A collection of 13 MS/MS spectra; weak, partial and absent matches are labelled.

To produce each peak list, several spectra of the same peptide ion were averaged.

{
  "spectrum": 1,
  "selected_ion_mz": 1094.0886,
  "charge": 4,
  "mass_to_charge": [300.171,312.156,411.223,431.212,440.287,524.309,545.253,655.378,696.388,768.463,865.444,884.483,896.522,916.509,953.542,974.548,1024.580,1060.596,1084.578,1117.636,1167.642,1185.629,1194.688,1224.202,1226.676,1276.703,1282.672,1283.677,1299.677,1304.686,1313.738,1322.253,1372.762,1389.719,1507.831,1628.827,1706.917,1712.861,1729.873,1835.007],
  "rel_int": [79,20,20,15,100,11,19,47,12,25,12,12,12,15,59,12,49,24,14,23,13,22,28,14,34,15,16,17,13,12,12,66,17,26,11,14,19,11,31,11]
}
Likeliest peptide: IWMNPN[Deamidated]ELNKFQLTPVDVITAIKAQNAQVAAGQLGGTPPVK (45%) / IWMNPNELN[Deamidated]KFQLTPVDVITAIKAQNAQVAAGQLGGTPPVK (35%) / IWMN[Deamidated]PNELNKFQLTPVDVITAIKAQNAQVAAGQLGGTPPVK (5%)
Positional isomers that this scan does not fully resolve.
Protein match: Multidrug efflux pump subunit AcrB (acrB, P31224)
Marked peaks (best match):
300.171  b2
312.156  internal-PVD
411.223  internal-PVDV
431.212  b3
440.287  y4
524.309  y5-NH3
545.253  b4
655.378  y7
768.463  y8
896.522  y9
953.542  y10
974.548  y20^2
1024.580  y11
1060.596  y22^2
1194.688  y13
1313.738  y27-NH3^2
1322.253  y27^2
1372.762  y28^2
1507.831  y16
1706.917  y18
1712.861  b14-H2O
1835.007  y19

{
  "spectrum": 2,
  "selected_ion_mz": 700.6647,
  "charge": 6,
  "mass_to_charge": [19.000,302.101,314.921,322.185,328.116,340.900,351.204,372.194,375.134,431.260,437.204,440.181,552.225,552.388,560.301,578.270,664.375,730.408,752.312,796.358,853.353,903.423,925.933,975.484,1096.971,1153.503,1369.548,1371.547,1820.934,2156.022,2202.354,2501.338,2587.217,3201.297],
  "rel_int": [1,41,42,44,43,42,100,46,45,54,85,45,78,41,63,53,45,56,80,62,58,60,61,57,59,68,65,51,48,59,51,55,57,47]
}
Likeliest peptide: IIGATAHYVNDN[Deamidated]LDEGPIIMQDVIHVDHTYTAEDMMR (30%) / IIGATAHYVN[Deamidated]DNLDEGPIIMQDVIHVDHTYTAEDMMR (25%) / anything else (45%)
Positional isomers that this scan does not fully resolve.
Marked peaks (best match):
302.101  internal-DEG
375.134  internal-MQD
437.204  y3
552.225  y4
664.375  b7
752.312  y6
853.353  y7
1369.548  y11

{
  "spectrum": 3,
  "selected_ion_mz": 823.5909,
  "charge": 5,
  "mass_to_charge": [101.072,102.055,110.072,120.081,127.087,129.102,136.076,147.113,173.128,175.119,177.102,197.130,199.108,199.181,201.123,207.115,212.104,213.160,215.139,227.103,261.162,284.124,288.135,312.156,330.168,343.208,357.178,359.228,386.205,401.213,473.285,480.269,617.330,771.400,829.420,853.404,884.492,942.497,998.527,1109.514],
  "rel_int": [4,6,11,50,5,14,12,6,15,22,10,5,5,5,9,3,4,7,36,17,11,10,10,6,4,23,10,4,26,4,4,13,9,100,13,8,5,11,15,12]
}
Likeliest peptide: IESFFGELGFTVATGPEIEDDYHN[Deamidated]FDALNIPGHHPAR (85%) / IESFFGELGFTVATGPEIEDDYHNFDALN[Deamidated]IPGHHPAR (5%)
Positional isomers that this scan does not fully resolve.
Calculated mass: 4112.9181 Da; Cleavages seen: 9 of 36; Protein match: Phenylalanine--tRNA ligase alpha subunit (pheS, P08312)
Marked peaks (best match):
102.055  imm E
110.072  imm H
120.081  imm F
136.076  imm Y
173.128  internal-TV-CO
175.119  y1
199.108  internal-PE-CO
201.123  internal-TV
215.139  a2
227.103  internal-PE
284.124  internal-GPE
312.156  b3-H2O
330.168  b3
343.208  y3
357.178  internal-GELG
386.205  y7^2
480.269  y4
617.330  y5
771.400  y7
853.404  y22^3
884.492  y8
998.527  y9
1109.514  b10-H2O

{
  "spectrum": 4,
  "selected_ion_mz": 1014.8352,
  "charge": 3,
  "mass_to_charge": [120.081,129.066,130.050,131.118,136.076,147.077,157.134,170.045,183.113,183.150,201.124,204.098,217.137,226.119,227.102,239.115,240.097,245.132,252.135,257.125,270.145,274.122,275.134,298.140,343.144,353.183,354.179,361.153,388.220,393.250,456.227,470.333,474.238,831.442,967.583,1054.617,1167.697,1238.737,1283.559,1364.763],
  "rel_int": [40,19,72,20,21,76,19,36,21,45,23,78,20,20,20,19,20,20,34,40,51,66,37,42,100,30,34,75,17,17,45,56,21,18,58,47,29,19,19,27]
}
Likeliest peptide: IC[Carbamidomethyl]SLPLFPDM[Oxidation]TTADADHVITALQQLAGQ (90%)
Calculated mass: 3041.4838 Da; Cleavages seen: 8 of 27; Protein match: UDP-4-amino-4-deoxy-L-arabinose--oxoglutarate aminotransferase (arnB, P77690)
Marked peaks:
120.081  imm F
129.066  y1-H2O
130.050  y1-NH3
147.077  y1
183.113  internal-SL-H2O
201.124  internal-SL
204.098  y2
217.137  internal-FP-CO
245.132  internal-FP
257.125  y3-H2O
274.122  b2
275.134  y3
343.144  b3-H2O
361.153  b3
388.220  y4
456.227  b4-H2O
474.238  b4
831.442  b7

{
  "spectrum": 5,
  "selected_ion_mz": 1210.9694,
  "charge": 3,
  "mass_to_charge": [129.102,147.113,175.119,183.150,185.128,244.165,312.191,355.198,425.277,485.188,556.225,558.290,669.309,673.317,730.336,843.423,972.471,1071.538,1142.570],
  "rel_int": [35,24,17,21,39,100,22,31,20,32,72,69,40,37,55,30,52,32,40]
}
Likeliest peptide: IAAGTQTM[Oxidation]TVYKPITLLANTAAEIAVELGN[Deamidated]GQEPK (90%)
Calculated mass: 3629.8862 Da; Cleavages seen: 10 of 34; Protein match: D-xylose-binding periplasmic protein (xylF, P37387)
Marked peaks:
129.102  y1-H2O
147.113  y1
185.128  b2
244.165  y2
312.191  internal-PIT
355.198  y3-H2O
425.277  internal-PITL
558.290  y5
673.317  y6
730.336  y7
843.423  y8
972.471  y9
1071.538  y10
1142.570  y11

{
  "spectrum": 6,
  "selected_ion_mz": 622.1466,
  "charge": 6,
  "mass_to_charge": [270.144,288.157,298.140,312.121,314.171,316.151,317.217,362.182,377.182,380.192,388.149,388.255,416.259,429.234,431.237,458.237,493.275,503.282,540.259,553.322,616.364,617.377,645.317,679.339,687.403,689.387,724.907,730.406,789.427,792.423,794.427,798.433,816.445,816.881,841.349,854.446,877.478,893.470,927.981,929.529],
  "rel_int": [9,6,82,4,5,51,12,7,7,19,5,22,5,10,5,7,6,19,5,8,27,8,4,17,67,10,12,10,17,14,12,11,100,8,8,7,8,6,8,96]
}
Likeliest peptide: IHELEGLMMQHAQNLEFEEAAQIRDQLHQLR (90%)
Calculated mass: 3726.8359 Da; Cleavages seen: 10 of 30; Protein match: UvrABC system protein B (uvrB, P0A8F8)
Marked peaks:
362.182  b3-H2O
380.192  b3
416.259  y3
493.275  b4
553.322  y4
679.339  b6
689.387  y11^2
724.907  y12^2
789.427  y13^2
792.423  b7
816.881  b14^2

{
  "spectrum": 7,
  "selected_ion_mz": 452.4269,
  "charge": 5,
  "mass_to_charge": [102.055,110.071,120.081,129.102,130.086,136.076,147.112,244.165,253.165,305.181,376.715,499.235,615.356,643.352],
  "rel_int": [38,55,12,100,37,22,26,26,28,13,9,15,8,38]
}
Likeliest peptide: IRFPEHC[Carbamidomethyl]GIGIKPCSEEGTK (60%) / anything else (40%)
Marked peaks:
102.055  imm E
110.071  imm H
120.081  imm F
129.102  y1-H2O
130.086  y1-NH3
147.112  y1
253.165  b2-NH3
305.181  y3
499.235  b8^2
615.356  a5
643.352  b5

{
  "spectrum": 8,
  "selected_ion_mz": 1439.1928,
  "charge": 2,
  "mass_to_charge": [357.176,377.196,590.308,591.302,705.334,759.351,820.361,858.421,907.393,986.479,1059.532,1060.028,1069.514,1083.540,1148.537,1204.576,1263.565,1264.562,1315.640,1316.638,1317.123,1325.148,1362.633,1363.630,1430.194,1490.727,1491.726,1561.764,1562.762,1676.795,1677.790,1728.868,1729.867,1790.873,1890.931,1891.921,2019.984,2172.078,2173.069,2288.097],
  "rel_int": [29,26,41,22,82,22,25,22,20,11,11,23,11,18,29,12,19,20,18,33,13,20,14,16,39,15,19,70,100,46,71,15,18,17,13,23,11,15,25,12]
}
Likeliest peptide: IDQLSSDVQTLN[Deamidated]AKVDQ[Deamidated]LSN[Deamidated]DVNAMR (85%) / IDQLSSDVQTLN[Deamidated]AKVDQLSN[Deamidated]DVN[Deamidated]AMR (10%)
Positional isomers that this scan does not fully resolve.
Calculated mass: 2876.3709 Da; Cleavages seen: 18 of 25; Protein match: Major outer membrane lipoprotein Lpp (lpp, P69776)
Marked peaks (best match):
357.176  b3
377.196  y3
590.308  y5
591.302  y5 M+1
705.334  y6
759.351  b7
820.361  y7
858.421  b8
907.393  y8
986.479  b9
1060.028  y19^2
1069.514  b10-H2O
1204.576  y22^2
1264.562  y11
1315.640  b12
1316.638  y24-NH3^2
1317.123  y24-NH3^2 M+1
1325.148  y24^2
1363.630  y12
1430.194  prec-H2O^2
1491.726  y13
1562.762  y14
1677.790  y15
1728.868  b16
1729.867  b16 M+1
1790.873  y16
1891.921  y17
2019.984  y18
2173.069  b20
2288.097  b21

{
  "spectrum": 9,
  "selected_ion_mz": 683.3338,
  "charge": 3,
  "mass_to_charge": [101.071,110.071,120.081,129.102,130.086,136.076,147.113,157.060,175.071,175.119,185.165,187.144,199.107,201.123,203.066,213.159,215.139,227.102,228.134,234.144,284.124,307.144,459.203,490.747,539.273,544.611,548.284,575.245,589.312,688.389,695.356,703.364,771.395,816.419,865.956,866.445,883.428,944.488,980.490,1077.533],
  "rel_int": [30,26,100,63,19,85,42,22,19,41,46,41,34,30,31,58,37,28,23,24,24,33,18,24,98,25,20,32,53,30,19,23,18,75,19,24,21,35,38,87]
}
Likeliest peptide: ITIN[Deamidated]YFAM[Oxidation]PPSTFGAIC[Carbamidomethyl]K (90%)
Calculated mass: 2046.9795 Da; Cleavages seen: 8 of 17; Protein match: Glucose-6-phosphate 1-dehydrogenase (zwf, P0AC53)
Marked peaks:
120.081  imm F
129.102  y1-H2O
130.086  y1-NH3
136.076  imm Y
147.113  y1
187.144  a2
215.139  b2
307.144  y2
490.747  y9^2
539.273  y10^2
548.284  y5
695.356  y6
883.428  y8
980.490  y9
1077.533  y10

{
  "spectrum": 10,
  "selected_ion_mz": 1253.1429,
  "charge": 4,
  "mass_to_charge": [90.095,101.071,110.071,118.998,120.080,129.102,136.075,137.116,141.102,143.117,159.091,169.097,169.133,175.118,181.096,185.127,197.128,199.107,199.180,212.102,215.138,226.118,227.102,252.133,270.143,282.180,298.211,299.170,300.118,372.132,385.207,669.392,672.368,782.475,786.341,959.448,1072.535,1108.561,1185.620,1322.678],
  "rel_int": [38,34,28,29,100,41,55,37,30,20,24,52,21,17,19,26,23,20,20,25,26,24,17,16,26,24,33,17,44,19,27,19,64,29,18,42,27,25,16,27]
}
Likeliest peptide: IIAVASNIPSDIVPDC[Carbamidomethyl]TVVDLSGQILCPGFIDQHVHLIGGGGEAGPTTR (60%) / anything else (40%)
Marked peaks:
101.071  imm Q
110.071  imm H
120.080  imm F
175.118  y1
199.180  a2
226.118  internal-AGP
298.211  b3
299.170  internal-GQI
300.118  internal-PSD
669.392  b7
782.475  b8
959.448  y11
1072.535  y12
1108.561  y22^2
1185.620  y13
1322.678  y14

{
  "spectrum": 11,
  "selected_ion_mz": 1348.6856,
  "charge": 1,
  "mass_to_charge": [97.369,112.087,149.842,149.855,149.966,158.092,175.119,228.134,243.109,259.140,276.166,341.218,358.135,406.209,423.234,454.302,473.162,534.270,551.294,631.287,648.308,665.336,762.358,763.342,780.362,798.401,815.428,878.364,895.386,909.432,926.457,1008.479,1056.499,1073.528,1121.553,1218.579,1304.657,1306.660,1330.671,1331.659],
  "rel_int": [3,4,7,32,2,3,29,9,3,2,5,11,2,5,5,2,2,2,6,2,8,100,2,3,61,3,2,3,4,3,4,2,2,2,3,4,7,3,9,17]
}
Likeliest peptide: INLLDDNQFTR (99%)
Calculated mass: 1347.6783 Da; Cleavages seen: 9 of 10; Protein match: Outer membrane porin C (ompC, P06996)
Marked peaks:
112.087  imm R-NH3
175.119  y1
228.134  b2
243.109  internal-NQ
276.166  y2
341.218  b3
358.135  internal-DNQ
423.234  y3
454.302  b4
473.162  internal-DDNQ
551.294  y4
648.308  y5-NH3
665.336  y5
762.358  y6-H2O
763.342  y6-NH3
780.362  y6
798.401  b7
878.364  y7-NH3
895.386  y7
909.432  b8-NH3
926.457  b8
1008.479  y8
1056.499  b9-NH3
1073.528  b9
1121.553  y9
1218.579  y10-NH3
1330.671  prec-H2O
1331.659  prec-NH3

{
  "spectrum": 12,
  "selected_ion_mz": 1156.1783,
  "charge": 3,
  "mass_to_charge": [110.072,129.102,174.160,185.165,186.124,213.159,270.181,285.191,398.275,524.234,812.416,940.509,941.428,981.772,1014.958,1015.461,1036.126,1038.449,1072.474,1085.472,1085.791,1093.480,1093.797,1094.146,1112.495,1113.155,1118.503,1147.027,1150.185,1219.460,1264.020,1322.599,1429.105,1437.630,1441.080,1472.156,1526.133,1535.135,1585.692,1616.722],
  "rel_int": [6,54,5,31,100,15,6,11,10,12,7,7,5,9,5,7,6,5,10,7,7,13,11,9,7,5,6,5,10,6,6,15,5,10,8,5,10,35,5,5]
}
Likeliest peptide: IVGKPDSDKPSMDMDQHFN[Deamidated]GIN[Deamidated]HTFEYGDGI (90%)
Calculated mass: 3465.5129 Da; Cleavages seen: 12 of 30; Protein match: Serine acetyltransferase (cysE, P0A9D4)
Marked peaks:
110.072  imm H
185.165  a2
186.124  internal-GK
213.159  b2
270.181  b3
285.191  internal-VGK
398.275  b4
524.234  y5
812.416  b8
940.509  b9
941.428  b17^2
1014.958  b18^2
1015.461  b18^2 M+1
1038.449  y9
1072.474  b19^2
1085.472  y29^3
1085.791  y29^3 M+1
1150.185  prec-H2O^3
1264.020  y22^2
1429.105  y25^2
1472.156  b26^2
1526.133  y27-H2O^2
1535.135  y27^2
1585.692  y14
1616.722  b15

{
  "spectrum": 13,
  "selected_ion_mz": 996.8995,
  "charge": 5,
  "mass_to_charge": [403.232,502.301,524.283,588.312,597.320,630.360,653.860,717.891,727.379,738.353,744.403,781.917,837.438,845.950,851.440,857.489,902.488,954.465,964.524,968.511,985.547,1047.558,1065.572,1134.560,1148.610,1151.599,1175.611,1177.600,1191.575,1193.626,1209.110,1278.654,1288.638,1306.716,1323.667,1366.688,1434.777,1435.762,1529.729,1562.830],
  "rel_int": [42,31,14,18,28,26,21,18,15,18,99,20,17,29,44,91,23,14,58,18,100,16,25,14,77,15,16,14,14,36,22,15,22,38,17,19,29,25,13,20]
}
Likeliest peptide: ISNAHSQLLTQLQQQLSDN[Deamidated]QSDIDSLRGQIQENQYQLNQVVER (90%)
Calculated mass: 4979.4609 Da; Cleavages seen: 20 of 42; Protein match: Cell division coordinator CpoB (cpoB, P45955)
Marked peaks:
403.232  y3
502.301  y4
524.283  b10-H2O^2
588.312  b11-H2O^2
597.320  b11^2
630.360  y5
653.860  b12^2
717.891  b13^2
727.379  y6-NH3
738.353  b7
744.403  y6
781.917  b14^2
837.438  b15-NH3^2
845.950  b15^2
851.440  b8
857.489  y7
902.488  b16^2
964.524  b9
968.511  y8-NH3
985.547  y8
1047.558  b10-H2O
1065.572  b10
1148.610  y9
1151.599  y19^2
1175.611  b11-H2O
1193.626  b11
1209.110  y20^2
1306.716  b12
1366.688  y23^2
1434.777  b13
1435.762  b13 M+1
1562.830  b14

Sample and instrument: In terms of species, the sample is from Escherichia coli. Note that fragmentation was by HCD.